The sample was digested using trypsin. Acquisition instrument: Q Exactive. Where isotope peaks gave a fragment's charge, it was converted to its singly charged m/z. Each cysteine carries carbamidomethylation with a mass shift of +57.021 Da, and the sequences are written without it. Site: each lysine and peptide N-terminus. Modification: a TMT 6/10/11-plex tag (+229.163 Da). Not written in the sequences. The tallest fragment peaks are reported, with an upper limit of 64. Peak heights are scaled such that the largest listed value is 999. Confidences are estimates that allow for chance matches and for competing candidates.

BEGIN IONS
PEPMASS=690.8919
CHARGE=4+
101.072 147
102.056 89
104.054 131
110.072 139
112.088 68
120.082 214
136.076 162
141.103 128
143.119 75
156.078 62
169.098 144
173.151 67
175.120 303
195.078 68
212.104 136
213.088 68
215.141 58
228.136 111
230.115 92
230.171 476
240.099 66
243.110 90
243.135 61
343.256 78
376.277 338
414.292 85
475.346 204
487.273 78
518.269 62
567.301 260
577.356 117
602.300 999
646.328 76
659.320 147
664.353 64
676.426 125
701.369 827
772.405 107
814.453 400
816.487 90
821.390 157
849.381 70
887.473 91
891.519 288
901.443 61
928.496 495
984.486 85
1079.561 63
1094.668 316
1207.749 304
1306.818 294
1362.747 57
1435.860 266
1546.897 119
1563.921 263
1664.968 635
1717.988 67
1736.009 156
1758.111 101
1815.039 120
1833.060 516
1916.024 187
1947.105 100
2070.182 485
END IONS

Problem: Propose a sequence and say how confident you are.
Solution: EQDVINPATQEVLGKLPHASR, probability 99%

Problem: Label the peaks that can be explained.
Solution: imm. Q at 101.072, imm. E at 102.056, imm. H at 110.072, imm. R-NH3 at 112.088, int(PA-CO) at 141.103, int(PA) at 169.098, y1 at 175.120, int(NP) at 212.104, int(IN) at 228.136, int(TQ) at 230.115, intact tag at 230.171, b2 at 487.273, y5 at 567.301, b3 at 602.300, b4 at 701.369, b5 at 814.453, b6 at 928.496, b8-NH3 at 1079.561, y8 at 1094.668, y9 at 1207.749, y10 at 1306.818, y11 at 1435.860, y12-NH3 at 1546.897, y12 at 1563.921, y13 at 1664.968, y14-H2O at 1717.988, y14 at 1736.009, y15-H2O at 1815.039, y15 at 1833.060, y16 at 1947.105

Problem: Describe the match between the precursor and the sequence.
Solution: Error in ppm: +1.8 (calculated m/z 690.8907).

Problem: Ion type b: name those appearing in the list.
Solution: b2, b3, b4, b5 and b6.

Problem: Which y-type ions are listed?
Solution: y1, y5, y8, y9, y10, y11, y12, y13, y14, y15 and y16.